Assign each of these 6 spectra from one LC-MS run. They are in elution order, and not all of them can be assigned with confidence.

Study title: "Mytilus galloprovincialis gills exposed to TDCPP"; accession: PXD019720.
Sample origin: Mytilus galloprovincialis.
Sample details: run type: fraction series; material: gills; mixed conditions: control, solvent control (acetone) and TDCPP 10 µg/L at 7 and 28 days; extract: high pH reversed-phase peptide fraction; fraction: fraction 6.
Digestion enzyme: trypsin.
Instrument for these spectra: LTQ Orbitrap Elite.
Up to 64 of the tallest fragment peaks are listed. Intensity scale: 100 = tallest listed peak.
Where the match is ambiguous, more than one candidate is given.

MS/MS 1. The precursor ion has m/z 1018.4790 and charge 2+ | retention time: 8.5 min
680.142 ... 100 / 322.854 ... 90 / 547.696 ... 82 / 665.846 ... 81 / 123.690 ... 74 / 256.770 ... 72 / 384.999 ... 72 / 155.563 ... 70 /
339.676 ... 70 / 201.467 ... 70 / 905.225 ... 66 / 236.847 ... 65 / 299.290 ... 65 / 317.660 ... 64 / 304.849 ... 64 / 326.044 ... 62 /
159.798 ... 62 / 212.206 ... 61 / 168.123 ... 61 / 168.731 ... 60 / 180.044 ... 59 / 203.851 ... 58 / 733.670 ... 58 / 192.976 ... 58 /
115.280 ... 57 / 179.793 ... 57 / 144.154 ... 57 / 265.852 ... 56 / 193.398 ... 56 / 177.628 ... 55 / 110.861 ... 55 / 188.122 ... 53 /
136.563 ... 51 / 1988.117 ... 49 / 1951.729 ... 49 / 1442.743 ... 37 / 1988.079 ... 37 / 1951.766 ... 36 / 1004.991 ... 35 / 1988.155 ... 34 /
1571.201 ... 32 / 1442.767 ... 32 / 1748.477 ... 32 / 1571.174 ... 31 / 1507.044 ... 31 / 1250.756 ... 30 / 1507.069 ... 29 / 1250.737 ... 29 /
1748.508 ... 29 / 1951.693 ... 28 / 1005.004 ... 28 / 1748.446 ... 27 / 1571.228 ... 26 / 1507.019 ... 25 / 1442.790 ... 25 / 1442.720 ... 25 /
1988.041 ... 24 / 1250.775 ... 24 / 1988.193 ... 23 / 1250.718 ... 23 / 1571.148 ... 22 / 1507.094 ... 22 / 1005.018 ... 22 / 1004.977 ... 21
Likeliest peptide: no confident match
Observed mass: 2034.943 Da

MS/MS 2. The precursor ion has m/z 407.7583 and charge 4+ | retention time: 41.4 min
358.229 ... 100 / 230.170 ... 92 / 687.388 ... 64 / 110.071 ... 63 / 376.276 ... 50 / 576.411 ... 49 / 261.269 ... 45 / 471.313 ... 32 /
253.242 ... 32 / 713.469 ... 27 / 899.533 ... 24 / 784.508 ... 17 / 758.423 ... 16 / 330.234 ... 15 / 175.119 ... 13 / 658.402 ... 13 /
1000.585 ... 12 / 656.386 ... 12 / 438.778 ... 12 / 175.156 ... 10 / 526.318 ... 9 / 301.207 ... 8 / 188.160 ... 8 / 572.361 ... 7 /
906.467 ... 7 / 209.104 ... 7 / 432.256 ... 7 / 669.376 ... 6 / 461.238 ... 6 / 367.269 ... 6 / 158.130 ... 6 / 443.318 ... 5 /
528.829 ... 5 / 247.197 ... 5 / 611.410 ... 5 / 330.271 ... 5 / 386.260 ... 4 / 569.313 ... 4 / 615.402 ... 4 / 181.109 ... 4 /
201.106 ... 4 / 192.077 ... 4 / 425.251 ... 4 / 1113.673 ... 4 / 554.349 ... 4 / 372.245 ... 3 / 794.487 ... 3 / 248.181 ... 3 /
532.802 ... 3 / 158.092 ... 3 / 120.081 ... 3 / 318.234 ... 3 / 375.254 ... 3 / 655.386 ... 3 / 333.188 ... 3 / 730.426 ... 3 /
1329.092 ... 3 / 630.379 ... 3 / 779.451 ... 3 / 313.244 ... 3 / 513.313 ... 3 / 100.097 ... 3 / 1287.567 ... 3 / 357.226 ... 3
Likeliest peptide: [TMT6plex]-QTIDK[TMT6plex]AHK[TMT6plex] - low, 55%; something else - low, 45%
Observed mass: 1627.004 Da
Fragment annotation:
358.229 ... 100 b(1) / 230.170 ... 92 whole tag / 687.388 ... 64 b(4) / 110.071 ... 63 immonium H / 376.276 ... 50 y(1) / 576.411 ... 49 ? / 261.269 ... 45 ? / 471.313 ... 32 y(4)(2+) /
253.242 ... 32 ? / 713.469 ... 27 ? / 899.533 ... 24 ? / 784.508 ... 17 ? / 758.423 ... 16 ? / 330.234 ... 15 a(1) / 175.119 ... 13 ? / 658.402 ... 13 ? /
1000.585 ... 12 ? / 656.386 ... 12 ? / 438.778 ... 12 ? / 175.156 ... 10 ? / 526.318 ... 9 ? / 301.207 ... 8 ? / 188.160 ... 8 ? / 572.361 ... 7 b(3) /
906.467 ... 7 ? / 209.104 ... 7 ? / 432.256 ... 7 ? / 669.376 ... 6 b(4)-18 / 461.238 ... 6 ? / 367.269 ... 6 ? / 158.130 ... 6 ? / 443.318 ... 5 ? /
528.829 ... 5 y(5)(2+) / 247.197 ... 5 ? / 611.410 ... 5 ? / 330.271 ... 5 ? / 386.260 ... 4 ? / 569.313 ... 4 ? / 615.402 ... 4 ? / 181.109 ... 4 ? /
201.106 ... 4 ? / 192.077 ... 4 ? / 425.251 ... 4 ? / 1113.673 ... 4 ? / 554.349 ... 4 b(3)-18 / 372.245 ... 3 ? / 794.487 ... 3 ? / 248.181 ... 3 ? /
532.802 ... 3 ? / 158.092 ... 3 ? / 120.081 ... 3 ? / 318.234 ... 3 ? / 375.254 ... 3 ? / 655.386 ... 3 ? / 333.188 ... 3 ? / 730.426 ... 3 ? /
1329.092 ... 3 ? / 630.379 ... 3 ? / 779.451 ... 3 ? / 313.244 ... 3 ? / 513.313 ... 3 ? / 100.097 ... 3 ? / 1287.567 ... 3 ? / 357.226 ... 3 ?

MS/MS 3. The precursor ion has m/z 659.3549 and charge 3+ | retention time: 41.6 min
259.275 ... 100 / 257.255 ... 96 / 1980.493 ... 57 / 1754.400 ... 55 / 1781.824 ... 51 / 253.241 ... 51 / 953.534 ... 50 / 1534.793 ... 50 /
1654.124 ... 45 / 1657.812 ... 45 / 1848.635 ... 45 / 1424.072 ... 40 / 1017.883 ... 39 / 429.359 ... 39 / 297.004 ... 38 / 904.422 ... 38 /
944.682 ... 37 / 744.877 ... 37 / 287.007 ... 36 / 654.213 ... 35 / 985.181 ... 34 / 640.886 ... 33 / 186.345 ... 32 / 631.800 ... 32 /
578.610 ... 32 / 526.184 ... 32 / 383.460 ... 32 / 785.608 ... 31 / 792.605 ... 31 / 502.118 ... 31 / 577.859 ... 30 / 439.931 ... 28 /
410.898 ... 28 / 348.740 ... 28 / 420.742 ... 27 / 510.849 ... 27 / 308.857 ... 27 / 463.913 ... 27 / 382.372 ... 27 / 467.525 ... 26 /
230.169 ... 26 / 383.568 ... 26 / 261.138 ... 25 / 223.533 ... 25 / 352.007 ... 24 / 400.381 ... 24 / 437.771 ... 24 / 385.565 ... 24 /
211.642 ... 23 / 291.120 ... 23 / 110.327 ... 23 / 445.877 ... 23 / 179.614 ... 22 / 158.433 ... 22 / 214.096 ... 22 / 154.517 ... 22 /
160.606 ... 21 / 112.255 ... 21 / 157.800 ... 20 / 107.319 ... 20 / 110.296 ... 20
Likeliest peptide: none found
Observed mass: 1975.043 Da

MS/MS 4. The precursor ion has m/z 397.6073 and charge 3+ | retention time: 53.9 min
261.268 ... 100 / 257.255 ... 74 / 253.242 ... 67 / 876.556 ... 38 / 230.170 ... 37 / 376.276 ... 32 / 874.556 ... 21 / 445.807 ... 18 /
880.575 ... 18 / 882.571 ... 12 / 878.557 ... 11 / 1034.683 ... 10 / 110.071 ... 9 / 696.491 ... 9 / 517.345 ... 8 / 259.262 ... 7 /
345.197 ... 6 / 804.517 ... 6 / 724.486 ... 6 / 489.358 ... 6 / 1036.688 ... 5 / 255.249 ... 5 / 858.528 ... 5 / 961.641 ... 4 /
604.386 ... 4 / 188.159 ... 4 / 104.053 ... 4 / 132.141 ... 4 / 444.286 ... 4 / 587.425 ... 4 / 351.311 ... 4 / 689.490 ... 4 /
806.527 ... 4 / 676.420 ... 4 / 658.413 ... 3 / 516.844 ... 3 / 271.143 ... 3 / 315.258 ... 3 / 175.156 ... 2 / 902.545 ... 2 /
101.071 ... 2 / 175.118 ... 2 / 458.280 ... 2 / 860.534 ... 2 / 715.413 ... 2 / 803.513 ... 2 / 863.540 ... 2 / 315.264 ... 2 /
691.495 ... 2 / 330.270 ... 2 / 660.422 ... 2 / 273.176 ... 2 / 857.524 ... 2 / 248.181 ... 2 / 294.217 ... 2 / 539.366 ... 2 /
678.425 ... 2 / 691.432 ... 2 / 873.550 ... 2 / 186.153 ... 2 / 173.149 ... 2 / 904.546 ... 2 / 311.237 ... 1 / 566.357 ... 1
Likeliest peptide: no confident match
Observed mass: 1189.800 Da

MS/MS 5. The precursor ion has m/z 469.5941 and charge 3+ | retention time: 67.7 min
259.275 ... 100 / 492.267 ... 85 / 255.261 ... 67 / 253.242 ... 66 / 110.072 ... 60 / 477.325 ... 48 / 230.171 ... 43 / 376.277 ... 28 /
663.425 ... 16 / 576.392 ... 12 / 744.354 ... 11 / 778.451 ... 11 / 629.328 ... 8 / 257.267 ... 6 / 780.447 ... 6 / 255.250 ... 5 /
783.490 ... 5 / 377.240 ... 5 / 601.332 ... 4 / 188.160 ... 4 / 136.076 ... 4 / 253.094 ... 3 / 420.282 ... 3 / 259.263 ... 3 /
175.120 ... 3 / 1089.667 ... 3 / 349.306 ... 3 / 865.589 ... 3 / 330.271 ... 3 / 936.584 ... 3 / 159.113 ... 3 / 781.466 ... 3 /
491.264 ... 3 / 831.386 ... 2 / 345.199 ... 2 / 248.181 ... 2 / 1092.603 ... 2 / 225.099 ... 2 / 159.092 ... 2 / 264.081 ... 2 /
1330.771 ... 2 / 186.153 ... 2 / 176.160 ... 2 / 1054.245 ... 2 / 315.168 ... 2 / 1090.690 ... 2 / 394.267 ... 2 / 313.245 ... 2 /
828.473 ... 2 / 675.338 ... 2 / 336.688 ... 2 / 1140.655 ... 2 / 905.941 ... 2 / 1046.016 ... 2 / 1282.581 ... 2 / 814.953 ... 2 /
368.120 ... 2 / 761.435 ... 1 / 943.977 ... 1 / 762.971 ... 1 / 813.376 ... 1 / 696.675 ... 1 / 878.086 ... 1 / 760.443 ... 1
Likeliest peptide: [TMT6plex]-FDHDSVTK[TMT6plex] - high, 98%
Observed mass: 1405.760 Da
Stretches of unproven order: none
Fragment annotation:
259.275 ... 100 ? / 492.267 ... 85 b(2) / 255.261 ... 67 ? / 253.242 ... 66 ? / 110.072 ... 60 immonium H / 477.325 ... 48 y(2) / 230.171 ... 43 whole tag / 376.277 ... 28 y(1) /
663.425 ... 16 y(4) / 576.392 ... 12 y(3) / 744.354 ... 11 b(4) / 778.451 ... 11 y(5) / 629.328 ... 8 b(3) / 257.267 ... 6 ? / 780.447 ... 6 ? / 255.250 ... 5 ? /
783.490 ... 5 ? / 377.240 ... 5 b(1) / 601.332 ... 4 a(3) / 188.160 ... 4 ? / 136.076 ... 4 ? / 253.094 ... 3 DH internal / 420.282 ... 3 ? / 259.263 ... 3 ? /
175.120 ... 3 ? / 1089.667 ... 3 ? / 349.306 ... 3 ? / 865.589 ... 3 ? / 330.271 ... 3 ? / 936.584 ... 3 ? / 159.113 ... 3 ? / 781.466 ... 3 ? /
491.264 ... 3 ? / 831.386 ... 2 b(5) / 345.199 ... 2 ? / 248.181 ... 2 ? / 1092.603 ... 2 ? / 225.099 ... 2 DH-28 internal / 159.092 ... 2 ? / 264.081 ... 2 ? /
1330.771 ... 2 ? / 186.153 ... 2 ? / 176.160 ... 2 ? / 1054.245 ... 2 ? / 315.168 ... 2 b(3)(2+) / 1090.690 ... 2 ? / 394.267 ... 2 ? / 313.245 ... 2 ? /
828.473 ... 2 ? / 675.338 ... 2 ? / 336.688 ... 2 ? / 1140.655 ... 2 ? / 905.941 ... 2 ? / 1046.016 ... 2 ? / 1282.581 ... 2 ? / 814.953 ... 2 ? /
368.120 ... 2 DHD internal / 761.435 ... 1 ? / 943.977 ... 1 ? / 762.971 ... 1 ? / 813.376 ... 1 b(5)-18 / 696.675 ... 1 ? / 878.086 ... 1 ? / 760.443 ... 1 y(5)-18

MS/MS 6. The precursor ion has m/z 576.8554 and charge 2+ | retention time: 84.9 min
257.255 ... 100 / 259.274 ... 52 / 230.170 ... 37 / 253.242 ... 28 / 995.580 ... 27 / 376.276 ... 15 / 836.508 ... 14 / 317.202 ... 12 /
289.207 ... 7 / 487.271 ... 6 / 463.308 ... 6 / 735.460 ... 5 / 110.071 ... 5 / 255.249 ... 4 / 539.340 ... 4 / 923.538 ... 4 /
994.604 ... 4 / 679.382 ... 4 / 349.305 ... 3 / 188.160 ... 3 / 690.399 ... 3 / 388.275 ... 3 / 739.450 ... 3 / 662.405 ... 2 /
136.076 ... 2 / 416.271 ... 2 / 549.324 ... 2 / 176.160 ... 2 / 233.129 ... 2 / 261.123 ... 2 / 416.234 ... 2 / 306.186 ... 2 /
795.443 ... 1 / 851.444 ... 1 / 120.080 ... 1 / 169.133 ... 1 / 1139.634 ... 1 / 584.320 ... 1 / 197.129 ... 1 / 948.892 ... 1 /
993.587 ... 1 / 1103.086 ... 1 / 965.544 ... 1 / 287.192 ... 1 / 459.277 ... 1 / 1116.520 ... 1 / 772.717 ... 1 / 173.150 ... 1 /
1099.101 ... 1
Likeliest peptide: no confident match
Observed mass: 1151.696 Da